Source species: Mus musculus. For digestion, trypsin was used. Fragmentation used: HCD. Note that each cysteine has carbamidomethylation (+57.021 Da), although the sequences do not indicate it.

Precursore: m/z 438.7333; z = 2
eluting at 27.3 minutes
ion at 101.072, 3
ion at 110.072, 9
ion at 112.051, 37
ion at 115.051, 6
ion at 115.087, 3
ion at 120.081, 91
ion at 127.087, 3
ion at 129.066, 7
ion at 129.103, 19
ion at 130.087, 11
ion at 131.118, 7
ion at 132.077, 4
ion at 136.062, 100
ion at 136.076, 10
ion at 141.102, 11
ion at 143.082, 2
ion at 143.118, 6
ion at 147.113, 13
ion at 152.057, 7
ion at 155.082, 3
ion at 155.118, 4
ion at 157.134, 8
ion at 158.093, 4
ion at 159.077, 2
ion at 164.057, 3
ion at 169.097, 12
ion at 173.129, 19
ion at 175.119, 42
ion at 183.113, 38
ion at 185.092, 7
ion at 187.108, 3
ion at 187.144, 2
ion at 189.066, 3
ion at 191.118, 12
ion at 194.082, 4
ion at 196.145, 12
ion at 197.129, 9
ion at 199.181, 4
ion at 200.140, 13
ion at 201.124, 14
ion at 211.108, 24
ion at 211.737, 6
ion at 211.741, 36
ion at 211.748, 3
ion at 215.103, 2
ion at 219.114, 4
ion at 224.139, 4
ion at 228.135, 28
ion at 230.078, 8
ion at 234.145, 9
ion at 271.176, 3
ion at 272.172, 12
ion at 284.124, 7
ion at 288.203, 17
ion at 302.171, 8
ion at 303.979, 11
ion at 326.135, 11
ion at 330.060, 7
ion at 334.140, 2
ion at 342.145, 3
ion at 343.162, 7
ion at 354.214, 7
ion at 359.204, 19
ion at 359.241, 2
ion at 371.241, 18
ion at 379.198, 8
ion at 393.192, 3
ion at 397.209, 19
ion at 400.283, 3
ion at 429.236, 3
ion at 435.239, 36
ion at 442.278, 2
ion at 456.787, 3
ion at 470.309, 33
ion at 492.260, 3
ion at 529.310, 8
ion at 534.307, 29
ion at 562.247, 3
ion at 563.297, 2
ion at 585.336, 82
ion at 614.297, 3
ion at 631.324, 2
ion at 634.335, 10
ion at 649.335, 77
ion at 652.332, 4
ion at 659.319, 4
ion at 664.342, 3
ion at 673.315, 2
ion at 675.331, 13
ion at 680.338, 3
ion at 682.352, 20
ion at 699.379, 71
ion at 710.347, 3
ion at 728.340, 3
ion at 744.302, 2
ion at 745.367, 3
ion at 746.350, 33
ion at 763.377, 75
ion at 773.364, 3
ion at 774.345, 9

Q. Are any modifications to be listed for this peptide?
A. Yes, it carries oxidation on M5.

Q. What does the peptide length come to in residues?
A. Its length is 7 residues.

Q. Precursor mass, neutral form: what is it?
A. The expression (m/z − 1.00728) × 2 evaluates to 875.452 Da.

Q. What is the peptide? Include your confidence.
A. LNDVM(+15.99)LR
Chance of being right: 0.99

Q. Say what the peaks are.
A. 585.336 [y5-CH4SO], 649.335 [y5], 763.377 [y6], 699.379 [y6-CH4SO], 175.119 [y1], 435.239 [y3], 746.350 [y6-NH3], 470.309 [y4-CH4SO], 534.307 [y4], 228.135 [b2], 211.108 [b2-NH3], 371.241 [y3-CH4SO], 288.203 [y2], 200.140 [a2], 326.135 [b3-NH3], 343.162 [b3], 158.093 [y1-NH3], 271.176 [y2-NH3], 745.367 [y6-H2O], 631.324 [y5-H2O]